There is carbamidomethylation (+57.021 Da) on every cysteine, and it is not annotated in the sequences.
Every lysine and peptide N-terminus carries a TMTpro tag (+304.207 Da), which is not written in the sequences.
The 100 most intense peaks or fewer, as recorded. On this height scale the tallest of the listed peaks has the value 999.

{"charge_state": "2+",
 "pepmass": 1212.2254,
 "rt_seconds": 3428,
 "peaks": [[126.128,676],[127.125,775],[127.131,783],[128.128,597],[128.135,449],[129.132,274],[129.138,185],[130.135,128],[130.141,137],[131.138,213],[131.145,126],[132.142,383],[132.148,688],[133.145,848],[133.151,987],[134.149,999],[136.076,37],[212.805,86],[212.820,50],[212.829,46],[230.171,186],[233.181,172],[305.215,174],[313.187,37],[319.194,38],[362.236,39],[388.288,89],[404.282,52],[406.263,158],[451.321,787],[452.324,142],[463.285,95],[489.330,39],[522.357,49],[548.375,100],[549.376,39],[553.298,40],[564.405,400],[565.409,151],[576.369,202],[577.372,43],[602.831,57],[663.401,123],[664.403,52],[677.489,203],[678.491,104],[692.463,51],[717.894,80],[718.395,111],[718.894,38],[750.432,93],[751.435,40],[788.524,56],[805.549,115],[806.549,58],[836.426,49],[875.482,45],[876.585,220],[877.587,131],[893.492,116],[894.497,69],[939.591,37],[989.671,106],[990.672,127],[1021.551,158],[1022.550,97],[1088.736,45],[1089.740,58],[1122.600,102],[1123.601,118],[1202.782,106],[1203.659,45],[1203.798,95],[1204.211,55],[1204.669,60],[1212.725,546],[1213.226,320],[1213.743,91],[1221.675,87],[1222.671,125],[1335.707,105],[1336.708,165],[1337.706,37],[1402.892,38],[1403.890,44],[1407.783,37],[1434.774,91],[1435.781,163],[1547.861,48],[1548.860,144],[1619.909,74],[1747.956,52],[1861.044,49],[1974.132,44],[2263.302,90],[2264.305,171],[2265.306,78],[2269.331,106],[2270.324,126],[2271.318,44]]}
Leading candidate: TGLSSE[+14.0157]QTVNVLAQILK
Chance of being right: 0.90
Lower-ranked matches: none
Elemental formula: C95[13C]14H189N23[15N]4O33
Monoisotopic mass: 2422.4292 Da
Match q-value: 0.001
Protein's organism: Homo sapiens
Residues whose order the peaks leave open: none
Peak assignments: 451.321 (y1), 564.405 (y2), 677.489 (y3), 805.549 (y4), 876.585 (y5), 989.671 (y6), 1088.736 (y7), 1202.782 (y8), 1402.892 (y10), 406.263 (b1), 463.285 (b2), 576.369 (b3), 663.401 (b4), 750.432 (b5), 893.492 (b6), 1021.551 (b7), 1122.600 (b8), 1221.675 (b9), 1335.707 (b10), 1434.774 (b11), 1547.861 (b12), 788.524 (y4-17), 875.482 (b6-18), 1203.659 (b9-18), 548.375 (a3), 313.187 (int. VNV), 305.215 (tag ion), 126.128 (tag reporter), 127.125 (tag reporter), 127.131 (tag reporter), 128.128 (tag reporter), 128.135 (tag reporter), 129.132 (tag reporter), 129.138 (tag reporter), 130.135 (tag reporter), 130.141 (tag reporter), 131.138 (tag reporter), 131.145 (tag reporter), 132.142 (tag reporter), 132.148 (tag reporter), 133.145 (tag reporter), 133.151 (tag reporter), 134.149 (tag reporter), 452.324 (y1 iso1), 549.376 (a3 iso1), 565.409 (y2 iso1), 577.372 (b3 iso1), 664.403 (b4 iso1), 678.491 (y3 iso1), 751.435 (b5 iso1), 806.549 (y4 iso1), 877.587 (y5 iso1), 894.497 (b6 iso1), 990.672 (y6 iso1), 1022.550 (b7 iso1), 1089.740 (y7 iso1), 1123.601 (b8 iso1), 1204.669 (b9-18 iso1), 1222.671 (b9 iso1), 1336.708 (b10 iso1), 1337.706 (b10 iso2), 1403.890 (y10 iso1)

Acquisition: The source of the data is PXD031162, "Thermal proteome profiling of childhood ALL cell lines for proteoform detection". Species: Homo sapiens. The sample: material: cells; health: childhood B cell precursor acute lymphoblastic leukemia; extract: soluble protein after heat treatment; fraction: 56. The protein sample was treated with trypsin for digestion. Acquisition: HCD on Q Exactive HF.